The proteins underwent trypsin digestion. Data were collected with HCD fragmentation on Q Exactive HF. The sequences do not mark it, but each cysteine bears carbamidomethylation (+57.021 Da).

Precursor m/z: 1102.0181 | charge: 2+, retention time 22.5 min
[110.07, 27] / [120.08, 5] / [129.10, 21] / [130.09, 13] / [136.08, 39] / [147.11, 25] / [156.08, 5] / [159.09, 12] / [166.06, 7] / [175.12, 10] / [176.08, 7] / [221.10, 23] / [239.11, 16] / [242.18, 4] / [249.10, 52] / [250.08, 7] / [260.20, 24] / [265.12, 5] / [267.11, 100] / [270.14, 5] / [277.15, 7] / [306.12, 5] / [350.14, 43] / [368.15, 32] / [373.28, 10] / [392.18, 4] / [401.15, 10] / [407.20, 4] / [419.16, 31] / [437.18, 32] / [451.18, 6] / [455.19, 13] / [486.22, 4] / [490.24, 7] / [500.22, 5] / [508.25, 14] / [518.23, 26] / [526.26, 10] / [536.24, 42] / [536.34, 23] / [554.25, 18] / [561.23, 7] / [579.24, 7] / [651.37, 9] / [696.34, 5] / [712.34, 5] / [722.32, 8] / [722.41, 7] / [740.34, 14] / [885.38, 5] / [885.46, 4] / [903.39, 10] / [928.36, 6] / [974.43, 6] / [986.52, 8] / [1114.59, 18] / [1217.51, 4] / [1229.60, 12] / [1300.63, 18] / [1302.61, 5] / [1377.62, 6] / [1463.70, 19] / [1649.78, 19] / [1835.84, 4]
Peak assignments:
147.11	y1 +K
260.20	y2 +L
373.28	y3 +L
536.34	y4 +Y
651.37	y5 +D
722.41	y6 +A
885.46	y7 +Y
986.52	y8 +T
1229.60	y11 +DGA
1300.63	y12 +A
1463.70	y13 +Y
1649.78	y14 +W
267.11	b2 +EH
368.15	b3 +T
455.19	b4 +S
554.25	b5 +V
740.34	b6 +W
903.39	b7 +Y
974.43	b8 +A
1217.51	b11 +DGA
129.10	y1-H2O
130.09	y1-NH3
242.18	y2-H2O
249.10	b2-H2O
350.14	b3-H2O
437.18	b4-H2O
536.24	b5-H2O
722.32	b6-H2O
885.38	b7-H2O
239.11	a2
526.26	a5
712.34	a6
265.12	int(TY)
277.15	int(YL)
392.18	int(DYL)
451.18	int(TYAD)
110.07	imm. H
136.08	imm. Y
159.09	imm. W
Top candidate: EHTSVWYADGATYADYLLK (99%)
Modified residues: none; Calculated monoisotopic mass: 2202.0269 Da; Error: -2.4 ppm; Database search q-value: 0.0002; Neutral mass: 2202.022 Da